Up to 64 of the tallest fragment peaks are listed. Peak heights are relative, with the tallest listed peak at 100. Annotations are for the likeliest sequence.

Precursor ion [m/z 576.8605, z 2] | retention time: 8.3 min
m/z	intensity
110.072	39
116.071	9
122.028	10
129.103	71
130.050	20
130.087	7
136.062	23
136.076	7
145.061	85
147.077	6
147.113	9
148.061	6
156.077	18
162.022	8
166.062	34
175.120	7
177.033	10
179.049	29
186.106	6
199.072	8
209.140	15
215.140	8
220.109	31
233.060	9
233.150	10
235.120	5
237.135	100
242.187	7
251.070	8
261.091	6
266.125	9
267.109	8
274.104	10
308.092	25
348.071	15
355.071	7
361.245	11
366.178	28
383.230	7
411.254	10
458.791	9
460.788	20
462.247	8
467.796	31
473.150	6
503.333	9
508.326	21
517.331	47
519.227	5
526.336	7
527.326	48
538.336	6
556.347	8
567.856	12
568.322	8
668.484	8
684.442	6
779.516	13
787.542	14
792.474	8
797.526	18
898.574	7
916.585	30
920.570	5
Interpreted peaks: 237.135 (b2) | 527.326 (y9++) | 517.331 (b9++) | 110.072 (immonium H) | 916.585 (y8) | 366.178 (b3) | 508.326 (b9-H2O++) | 460.788 (b8++) | 209.140 (a2) | 787.542 (y7) | 567.856 (precursor-H2O++) | 361.245 (y3) | 233.150 (y2) | 458.791 (y8++) | 215.140 (y2-H2O) | 792.474 (b7) | 898.574 (y8-H2O) | 920.570 (b8)
Best match: VHEGKKIKLT
Confidence: near certain, 99%
Also possible: none found
Modified residues: none; Calculated mass: 1151.7026 Da; Precursor error: +3.3 ppm; Bonds covered: 6 of 9; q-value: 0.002; Species: Mus musculus

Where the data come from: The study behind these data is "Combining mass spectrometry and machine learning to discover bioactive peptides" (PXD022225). Organism(s): Mus musculus. The sample: material: liver; strain: C57BL/KS; genotype: Lepr db/+; health: lean control; time: age 15 weeks. A protease was not used on the sample before the peptides were measured. Precursors were fragmented using HCD.